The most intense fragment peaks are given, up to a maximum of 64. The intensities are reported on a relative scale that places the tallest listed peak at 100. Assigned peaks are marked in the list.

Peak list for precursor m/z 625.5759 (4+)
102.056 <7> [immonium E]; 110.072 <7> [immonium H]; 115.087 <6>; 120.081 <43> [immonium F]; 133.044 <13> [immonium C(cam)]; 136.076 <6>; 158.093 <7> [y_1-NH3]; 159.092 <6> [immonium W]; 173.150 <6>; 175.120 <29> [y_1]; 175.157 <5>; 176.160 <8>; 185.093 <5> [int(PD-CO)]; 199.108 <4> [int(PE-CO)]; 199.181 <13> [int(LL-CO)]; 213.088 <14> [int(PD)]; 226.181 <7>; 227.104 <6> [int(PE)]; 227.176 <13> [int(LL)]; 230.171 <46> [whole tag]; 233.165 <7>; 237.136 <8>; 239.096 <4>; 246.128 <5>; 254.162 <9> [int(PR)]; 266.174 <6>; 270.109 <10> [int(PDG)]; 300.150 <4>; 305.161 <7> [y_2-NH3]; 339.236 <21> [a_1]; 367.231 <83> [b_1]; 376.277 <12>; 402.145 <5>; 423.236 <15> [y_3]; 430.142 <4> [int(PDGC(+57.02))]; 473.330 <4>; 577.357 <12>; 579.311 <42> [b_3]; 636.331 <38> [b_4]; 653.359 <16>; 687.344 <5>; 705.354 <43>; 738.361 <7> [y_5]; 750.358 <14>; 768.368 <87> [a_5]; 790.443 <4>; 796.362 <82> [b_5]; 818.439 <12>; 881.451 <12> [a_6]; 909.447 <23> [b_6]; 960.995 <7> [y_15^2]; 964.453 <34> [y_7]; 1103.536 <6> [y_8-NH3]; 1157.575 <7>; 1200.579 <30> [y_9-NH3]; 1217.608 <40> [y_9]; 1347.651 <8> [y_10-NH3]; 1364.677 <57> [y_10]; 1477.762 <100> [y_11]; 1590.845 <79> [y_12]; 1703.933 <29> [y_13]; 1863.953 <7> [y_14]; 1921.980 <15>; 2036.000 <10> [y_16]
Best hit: (+229.16)-HPDGC(+57.02)LLLFPRPEWETFR (high)
Mass error: +0.5 ppm
Intensity explained: 83%
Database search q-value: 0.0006
From protein: Transcriptional regulator MraZ (mraZ, A0AAE6DH78)
Taxon: Cupriavidus necator
Observed mass: 2498.274 Da
Order taken from the database: P10-R11, P12-E13, W14-E15, T16-F17

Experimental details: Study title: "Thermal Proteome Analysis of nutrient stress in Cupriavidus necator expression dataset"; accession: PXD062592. Taxonomy: Cupriavidus necator H16. Experimental condition: strain: H16; material: cells. Digestion was done with trypsin. Spectra were acquired on Q Exactive. Note that fragments of known charge are reported as if singly charged.